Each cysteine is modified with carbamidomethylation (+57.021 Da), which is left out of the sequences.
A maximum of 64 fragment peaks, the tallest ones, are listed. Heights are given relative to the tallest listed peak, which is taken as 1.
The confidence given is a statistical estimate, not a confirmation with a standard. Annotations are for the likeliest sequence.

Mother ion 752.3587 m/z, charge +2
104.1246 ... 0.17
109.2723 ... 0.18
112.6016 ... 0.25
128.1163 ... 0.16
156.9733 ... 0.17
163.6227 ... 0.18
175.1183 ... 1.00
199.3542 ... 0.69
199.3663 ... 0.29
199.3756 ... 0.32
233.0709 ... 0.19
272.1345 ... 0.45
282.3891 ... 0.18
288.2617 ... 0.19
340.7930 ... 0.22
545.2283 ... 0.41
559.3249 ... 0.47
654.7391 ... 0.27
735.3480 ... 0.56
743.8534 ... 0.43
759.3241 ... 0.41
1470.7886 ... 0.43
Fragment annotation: y_1 (175.1183); y_4 (559.3249); b_2 (272.1345); b_7 (759.3241); b_5 (545.2283)
Assignment: RDGTDVDADRVER (90%)
Modified residues: none; Precursor mass error: -3.0 ppm; Explained intensity: 36%; Bonds covered: 5 of 12; Source protein: Caspase-3 (C4Q500); Position in protein: 76-88; Species: Schistosoma mansoni; Neutral mass: 1502.703 Da; Order not fixed by the main ion series: R1-D2, G3-D5, V6-D7, A8-D9, R10-E12

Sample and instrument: The material is from Schistosoma mansoni. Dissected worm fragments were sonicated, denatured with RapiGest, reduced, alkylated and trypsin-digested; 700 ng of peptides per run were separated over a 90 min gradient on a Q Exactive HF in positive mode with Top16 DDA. The proteins had been digested by trypsin. Data acquired on Q Exactive HF.